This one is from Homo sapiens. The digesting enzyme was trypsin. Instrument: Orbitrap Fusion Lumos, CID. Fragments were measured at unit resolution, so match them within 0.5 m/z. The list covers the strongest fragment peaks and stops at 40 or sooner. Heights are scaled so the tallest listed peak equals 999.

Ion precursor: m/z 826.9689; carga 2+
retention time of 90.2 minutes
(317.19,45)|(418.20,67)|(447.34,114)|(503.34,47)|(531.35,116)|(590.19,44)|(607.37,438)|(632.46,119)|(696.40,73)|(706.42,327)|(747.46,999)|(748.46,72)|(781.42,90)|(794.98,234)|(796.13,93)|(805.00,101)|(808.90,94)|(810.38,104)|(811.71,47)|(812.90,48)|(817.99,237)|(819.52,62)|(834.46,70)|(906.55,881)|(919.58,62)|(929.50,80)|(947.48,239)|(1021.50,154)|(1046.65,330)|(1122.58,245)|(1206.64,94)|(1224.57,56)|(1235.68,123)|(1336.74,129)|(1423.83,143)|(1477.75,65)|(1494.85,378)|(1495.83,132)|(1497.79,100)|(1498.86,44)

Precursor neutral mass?
Neutral mass: 1651.923 Da; formula: (m/z − 1.00728) × 2.

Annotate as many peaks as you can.
447.34 [y2 +K[+229.1629]A] | 607.37 [y3 +C[+57.0215]] | 706.42 [y4 +V] | 819.52 [y5 +L] | 906.55 [y6 +S] | 1021.50 [y7 +D] | 1122.58 [y8 +T] | 1235.68 [y9 +L] | 1336.74 [y10 +T] | 317.19 [b1 +[+229.1629]-S] | 418.20 [b2 +T] | 531.35 [b3 +L] | 632.46 [b4 +T] | 747.46 [b5 +D] | 834.46 [b6 +S] | 947.48 [b7 +L] | 1046.65 [b8 +V] | 1206.64 [b9 +C[+57.0215]] | 590.19 [y3-17] | 929.50 [b7-18] | 503.34 [a3] | 919.58 [a7] | 817.99 [p-18^2] | 748.46 [b5+i]

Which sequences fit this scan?
  [+229.1629]-STLTDSLVC[+57.0215]K[+229.1629]A | 0.99

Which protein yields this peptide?
Elongation factor 2 (EEF2, P13639), residues 33 to 43.